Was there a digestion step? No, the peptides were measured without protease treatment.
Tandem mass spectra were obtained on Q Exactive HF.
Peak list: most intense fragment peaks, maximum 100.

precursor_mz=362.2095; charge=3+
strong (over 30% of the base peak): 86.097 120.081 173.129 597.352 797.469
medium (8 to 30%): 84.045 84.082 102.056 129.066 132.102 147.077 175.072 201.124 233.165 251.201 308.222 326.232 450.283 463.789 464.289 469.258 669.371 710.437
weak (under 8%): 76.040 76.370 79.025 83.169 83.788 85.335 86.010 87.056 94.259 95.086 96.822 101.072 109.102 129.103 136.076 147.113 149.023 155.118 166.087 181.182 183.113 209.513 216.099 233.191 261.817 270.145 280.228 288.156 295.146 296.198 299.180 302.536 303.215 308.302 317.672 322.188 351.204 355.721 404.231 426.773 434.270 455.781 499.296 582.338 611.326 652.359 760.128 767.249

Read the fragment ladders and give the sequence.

Precursor m/z 362.2095, charge 3+, neutral mass 1083.607 Da.

y series | from C-terminus | start H2O + H+ (19.018):
y1 147.113: +128.095 = K
y2 303.215: +156.102 = R
y3 450.283: +147.068 = F
y4 597.352: +147.069 = F
y5 710.437: +113.085 = L/I
y6 797.469: +87.032 = S
Remainder from the last y ion to MH+: 287.14 = a gap consistent with M + R, or T + W

b series, N-terminal end first, starting from the mass of a proton (1.007):
b2 175.072: +174.065 = a gap consistent with A + C, or S + S
b3 288.156: +113.084 = L/I

Reading, N- to C-terminus: [174.065]LSLFFRK (unresolved stretches are given as masses). I and L are not distinguished.

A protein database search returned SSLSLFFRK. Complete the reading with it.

174.065 Da is SS, whose residues add up to 174.064.
Peptide mass: 1083.608 Da (calculated).

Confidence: 0.99
Labelled peaks: y1 147.113 | y2 303.215 | y3 450.283 | y4 597.352 | y4^2+ 299.180 | y5 710.437 | y5^2+ 355.721 | y6 797.469 | y7^2+ 455.781 | y8^2+ 499.296 | b2 175.072 | b3 288.156 | y1-H2O 129.103 | b3-H2O 270.145 | a2 147.077 | SL-CO internal 173.129 | SL-H2O internal 183.113 | SL internal 201.124 | FF internal 295.146 | Imm-K-NH3 84.082 | Imm-L/I 86.097 | Imm-F 120.081